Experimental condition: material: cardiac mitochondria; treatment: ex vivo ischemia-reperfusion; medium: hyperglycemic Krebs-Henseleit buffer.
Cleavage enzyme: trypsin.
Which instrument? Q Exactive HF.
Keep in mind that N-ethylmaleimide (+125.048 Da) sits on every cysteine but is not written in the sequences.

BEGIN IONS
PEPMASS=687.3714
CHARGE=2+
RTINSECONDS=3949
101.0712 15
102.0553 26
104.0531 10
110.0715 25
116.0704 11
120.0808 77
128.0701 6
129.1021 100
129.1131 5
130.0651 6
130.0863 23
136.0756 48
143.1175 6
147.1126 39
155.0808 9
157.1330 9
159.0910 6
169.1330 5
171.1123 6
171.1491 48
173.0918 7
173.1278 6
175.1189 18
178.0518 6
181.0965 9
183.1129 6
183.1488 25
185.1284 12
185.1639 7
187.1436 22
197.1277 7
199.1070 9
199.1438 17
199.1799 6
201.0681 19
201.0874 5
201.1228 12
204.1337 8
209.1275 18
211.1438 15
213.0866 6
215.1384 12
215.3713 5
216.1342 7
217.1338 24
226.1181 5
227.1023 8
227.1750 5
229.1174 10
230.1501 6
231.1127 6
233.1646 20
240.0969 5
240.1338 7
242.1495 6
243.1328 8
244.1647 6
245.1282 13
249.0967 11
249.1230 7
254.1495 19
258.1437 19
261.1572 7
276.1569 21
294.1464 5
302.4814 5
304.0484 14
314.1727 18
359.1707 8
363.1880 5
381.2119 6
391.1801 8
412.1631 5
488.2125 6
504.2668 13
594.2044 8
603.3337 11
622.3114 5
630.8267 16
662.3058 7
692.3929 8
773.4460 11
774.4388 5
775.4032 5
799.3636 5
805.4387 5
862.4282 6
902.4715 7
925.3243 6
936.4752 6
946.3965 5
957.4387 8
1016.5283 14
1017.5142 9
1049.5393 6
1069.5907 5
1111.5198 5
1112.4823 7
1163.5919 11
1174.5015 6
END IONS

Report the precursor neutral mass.
(m/z − 1.00728) × 2 = 1372.728 Da.

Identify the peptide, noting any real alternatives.
1. LPFNEGIVLDEK (0.99)

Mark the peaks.
129.1021 = y1-H2O; 120.0808 = imm. F; 147.1126 = y1; 102.0553 = imm. E; 183.1488 = a2; 130.0863 = y1-NH3; 276.1569 = y2; 258.1437 = y2-H2O; 630.8267 = y11++; 211.1438 = b2; 1016.5283 = y9; 504.2668 = y4; 773.4460 = y7; 1163.5919 = y10; 603.3337 = y5; 391.1801 = y3; 359.1707 = int. PFN; 902.4715 = y8; 488.2125 = int. PFNE; 622.3114 = y11-NH3++
Further peaks fit a co-eluting peptide: VVDLM[+15.9949]AYMASKE [z=2] - 199.1438 = b2; 314.1727 = b3; 363.1880 = y3; 799.3636 = y7; 946.3965 = y8